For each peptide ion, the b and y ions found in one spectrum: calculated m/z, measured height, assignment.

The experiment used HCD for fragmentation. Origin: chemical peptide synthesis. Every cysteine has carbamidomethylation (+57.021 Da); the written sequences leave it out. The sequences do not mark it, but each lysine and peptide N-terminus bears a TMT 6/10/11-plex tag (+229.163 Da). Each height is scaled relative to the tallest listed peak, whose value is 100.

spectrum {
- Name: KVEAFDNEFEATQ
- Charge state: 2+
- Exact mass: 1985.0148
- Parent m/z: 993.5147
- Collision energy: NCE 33
peak	M/Z	I	Ion
1	147.0764	30	y1
2	248.1241	37	y2
3	319.1612	5	y3
4	448.2038	2	y4
5	574.8394	58	b6++
6	587.4281	12	b1
7	595.2722	2	y5
8	631.8609	23	b7++
9	686.4965	8	b2
10	696.3822	100	b8++
11	769.9164	48	b9++
12	815.5391	11	b3
13	834.4377	84	b10++
14	869.9562	33	b11++
15	886.5762	8	b4
16	920.4801	7	b12++
17	1033.6447	5	b5
18	1148.6716	11	b6
19	1262.7145	5	b7
20	1391.7571	7	b8
21	1538.8256	2	b9
22	1667.8682	3	b10
}

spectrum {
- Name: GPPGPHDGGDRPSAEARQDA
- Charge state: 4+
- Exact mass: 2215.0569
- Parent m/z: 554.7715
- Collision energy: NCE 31
peak	M/Z	I	Ion
1	287.1917	10	b1
2	384.2444	5	b2
3	386.7188	24	b6++
4	424.8810	23	b11+++
5	444.2323	37	b7++
6	472.7430	7	b8++
7	527.9048	12	y15+++
8	538.3187	100	b4
9	550.7758	45	y10++
10	552.9358	17	b15+++
11	558.7672	9	b10++
12	560.2558	46	y16+++
13	628.6485	5	b17+++
14	635.3714	6	b5
15	636.8000	10	y12++
16	643.9648	9	y19+++
17	665.3107	66	y13++
18	689.3213	6	y6
19	722.8242	97	y14++
20	760.3584	4	y7
21	791.3536	46	y15++
22	839.8801	4	y16++
23	868.3907	10	y17++
24	916.9172	3	y18++
25	944.4432	11	y9
}

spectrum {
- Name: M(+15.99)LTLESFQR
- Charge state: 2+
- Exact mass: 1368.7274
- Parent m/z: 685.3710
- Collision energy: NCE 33
peak	M/Z	I	Ion
1	175.1190	95	y1
2	303.1775	9	y2
3	377.2056	36	b1
4	450.2459	11	y3
5	490.2897	13	b2
6	537.2780	100	y4
7	591.3373	17	b3
8	666.3206	18	y5
9	704.4214	16	b4
10	779.4046	35	y6
11	833.4640	24	b5
12	880.4523	26	y7
13	920.4960	14	b6
14	993.5364	33	y8
15	1067.5645	8	b7
}

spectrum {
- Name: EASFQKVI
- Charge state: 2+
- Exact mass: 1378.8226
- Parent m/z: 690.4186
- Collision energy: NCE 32
peak	M/Z	I	Ion
1	231.1703	3	y2
2	359.2128	32	b1
3	430.2499	17	b2
4	517.2819	13	b3
5	575.3370	67	b6++
6	588.4282	14	y3
7	624.8713	100	b7++
8	664.3503	11	b4
9	716.4868	11	y4
10	792.4089	13	b5
11	863.5552	10	y5
12	950.5872	14	y6
13	1021.6243	22	y7
}

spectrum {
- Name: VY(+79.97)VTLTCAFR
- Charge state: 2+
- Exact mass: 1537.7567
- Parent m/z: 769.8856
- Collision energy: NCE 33
peak	M/Z	I	Ion
1	175.1190	100	y1
2	322.1874	13	y2
3	329.2386	58	b1
4	393.2245	12	y3
5	553.2551	16	y4
6	572.2683	21	b2
7	654.3028	33	y5
8	671.3367	20	b3
9	767.3868	14	y6
10	772.3844	29	b4
11	868.4346	28	y7
12	885.4684	27	b5
13	986.5161	7	b6
14	1210.5326	35	y9
15	1217.5839	18	b8
16	1364.6523	29	b9
}